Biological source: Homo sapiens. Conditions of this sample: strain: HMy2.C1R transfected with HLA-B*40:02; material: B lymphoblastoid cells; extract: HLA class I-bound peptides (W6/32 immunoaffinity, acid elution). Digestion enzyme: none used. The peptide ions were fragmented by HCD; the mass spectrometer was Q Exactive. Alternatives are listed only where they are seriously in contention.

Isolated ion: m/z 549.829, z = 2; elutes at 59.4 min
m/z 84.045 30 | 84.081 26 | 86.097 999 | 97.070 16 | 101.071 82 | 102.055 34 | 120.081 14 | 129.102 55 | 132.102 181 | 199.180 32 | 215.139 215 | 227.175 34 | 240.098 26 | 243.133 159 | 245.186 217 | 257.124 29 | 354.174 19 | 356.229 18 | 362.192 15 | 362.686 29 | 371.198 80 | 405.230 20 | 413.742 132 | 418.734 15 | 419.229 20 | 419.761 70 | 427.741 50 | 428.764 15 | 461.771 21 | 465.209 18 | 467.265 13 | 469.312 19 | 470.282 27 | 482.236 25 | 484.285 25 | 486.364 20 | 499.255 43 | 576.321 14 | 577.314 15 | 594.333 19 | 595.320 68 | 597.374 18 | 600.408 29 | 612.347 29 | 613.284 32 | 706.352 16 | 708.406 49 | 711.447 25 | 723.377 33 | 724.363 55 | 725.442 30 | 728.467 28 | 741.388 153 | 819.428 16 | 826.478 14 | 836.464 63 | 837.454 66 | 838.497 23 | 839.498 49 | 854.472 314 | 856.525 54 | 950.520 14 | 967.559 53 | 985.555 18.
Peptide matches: {"LEQQNKILL": 0.99}
Explained intensity: 80%
Protein: Vimentin (VIM, P08670)
Protein positions: 124-132
Order not fixed by the main ion series: none
Ions assigned: 86.097: imm L/I, 854.472: b7, 245.186: y2, 215.139: a2, 132.102: y1, 243.133: b2, 741.388: b6, 101.071: imm Q, 371.198: b3, 837.454: b7-NH3, 836.464: b7-H2O, 724.363: b6-NH3, 856.525: y7, 967.559: b8, 427.741: b7²⁺, 839.498: y7-NH3, 499.255: b4, 227.175: y2-H2O, 102.055: imm E, 723.377: b6-H2O, 84.045: imm E-H2O, 600.408: y5, 257.124: QQ internal, 362.686: b6-NH3²⁺, 728.467: y6, 84.081: imm K-NH3, 711.447: y6-NH3, 484.285: b8²⁺, 419.229: b7-NH3²⁺, 486.364: y4, 469.312: NKIL internal, 356.229: y6-NH3²⁺, 985.555: y8, 428.764: y7²⁺, 362.192: b6-H2O²⁺, 418.734: b7-H2O²⁺, 950.520: b8-NH3, 826.478: a7